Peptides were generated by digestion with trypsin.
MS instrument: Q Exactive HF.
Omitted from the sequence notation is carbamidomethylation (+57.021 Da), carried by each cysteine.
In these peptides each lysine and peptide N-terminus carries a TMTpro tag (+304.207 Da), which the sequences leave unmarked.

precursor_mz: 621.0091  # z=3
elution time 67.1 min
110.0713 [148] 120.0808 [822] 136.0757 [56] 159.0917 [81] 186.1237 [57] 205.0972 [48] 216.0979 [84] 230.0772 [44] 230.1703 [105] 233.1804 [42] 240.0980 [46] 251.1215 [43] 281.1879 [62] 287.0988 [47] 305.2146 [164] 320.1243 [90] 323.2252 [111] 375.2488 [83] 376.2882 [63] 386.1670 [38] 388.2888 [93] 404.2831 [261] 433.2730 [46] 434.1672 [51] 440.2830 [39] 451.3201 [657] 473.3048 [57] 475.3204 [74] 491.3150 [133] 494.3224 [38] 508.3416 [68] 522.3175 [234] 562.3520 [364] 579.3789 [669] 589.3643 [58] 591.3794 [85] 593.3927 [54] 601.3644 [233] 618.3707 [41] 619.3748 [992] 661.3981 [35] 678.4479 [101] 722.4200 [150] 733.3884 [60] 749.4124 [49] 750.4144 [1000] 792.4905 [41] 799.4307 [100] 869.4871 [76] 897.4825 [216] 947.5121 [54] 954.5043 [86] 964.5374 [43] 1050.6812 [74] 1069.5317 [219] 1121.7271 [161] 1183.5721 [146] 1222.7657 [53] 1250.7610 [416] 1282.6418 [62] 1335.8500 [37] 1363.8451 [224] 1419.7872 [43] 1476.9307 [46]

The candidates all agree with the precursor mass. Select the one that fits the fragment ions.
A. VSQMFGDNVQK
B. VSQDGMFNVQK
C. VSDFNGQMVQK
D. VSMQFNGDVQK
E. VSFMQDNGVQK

The answer is VSQMFGDNVQK, option A. Matches (b and y ions) = 14 for A, 10 for B, 7 for C, 10 for D and 9 for E.

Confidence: high
Marked peaks: 120.08: imm F; 205.10: int(FG); 216.10: int(SQ); 230.08: int(DN); 287.10: int(GDN); 305.21: tag ion; 320.12: int(FGD); 376.29: a1+; 386.17: int(GDNV); 404.28: b1+; 434.17: int(FGDN); 451.32: y1+; 473.30: b2-H2O+; 491.32: b2+; 562.35: y2-NH3+; 579.38: y2+; 591.38: a3+; 601.36: b3-H2O+; 619.37: b3+; 678.45: y3+; 722.42: a4+; 733.39: b4-NH3+; 750.41: b4+; 792.49: y4+; 869.49: a5+; 897.48: b5+; 947.51: y6-NH3+; 954.50: b6+; 964.54: y6+; 1069.53: b7+; 1183.57: b8+; 1282.64: b9+